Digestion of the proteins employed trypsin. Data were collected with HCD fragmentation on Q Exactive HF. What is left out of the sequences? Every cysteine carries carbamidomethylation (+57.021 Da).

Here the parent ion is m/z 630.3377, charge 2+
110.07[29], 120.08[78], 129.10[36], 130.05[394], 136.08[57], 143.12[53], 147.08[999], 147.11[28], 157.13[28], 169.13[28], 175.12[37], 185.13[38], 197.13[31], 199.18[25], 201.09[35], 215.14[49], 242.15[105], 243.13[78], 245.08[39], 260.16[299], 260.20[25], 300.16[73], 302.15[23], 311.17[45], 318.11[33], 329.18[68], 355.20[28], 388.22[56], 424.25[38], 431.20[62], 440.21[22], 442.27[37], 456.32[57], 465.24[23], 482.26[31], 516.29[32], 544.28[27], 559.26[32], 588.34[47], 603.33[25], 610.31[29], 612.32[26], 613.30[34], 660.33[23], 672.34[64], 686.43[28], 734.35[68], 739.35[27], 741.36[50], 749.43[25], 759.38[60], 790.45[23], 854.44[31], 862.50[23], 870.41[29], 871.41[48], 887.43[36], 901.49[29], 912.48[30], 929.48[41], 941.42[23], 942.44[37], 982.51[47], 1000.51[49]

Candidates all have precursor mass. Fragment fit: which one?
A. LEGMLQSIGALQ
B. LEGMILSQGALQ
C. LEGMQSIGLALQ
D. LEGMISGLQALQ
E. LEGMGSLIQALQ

A (LEGMLQSIGALQ). Ion matches (b and y): 12 for A, 10 for B, 9 for C, 8 for D and 7 for E.

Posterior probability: 0.99
Ions assigned:
ion	m/z
y1-17	130.05
y1	147.08
internal-AL-28	157.13
internal-AL	185.13
a2	215.14
y2-18	242.15
b2	243.13
y2	260.16
b3	300.16
internal-GML	302.15
internal-LQS-18	311.17
internal-EGM	318.11
internal-LQS	329.18
y4	388.22
b4	431.20
internal-LQSI	442.27
a5	516.29
b5	544.28
y6	588.34
b6	672.34
b7-18	741.36
b7	759.38
b8-18	854.44
a9	901.49
b9	929.48
b10-18	982.51
b10	1000.51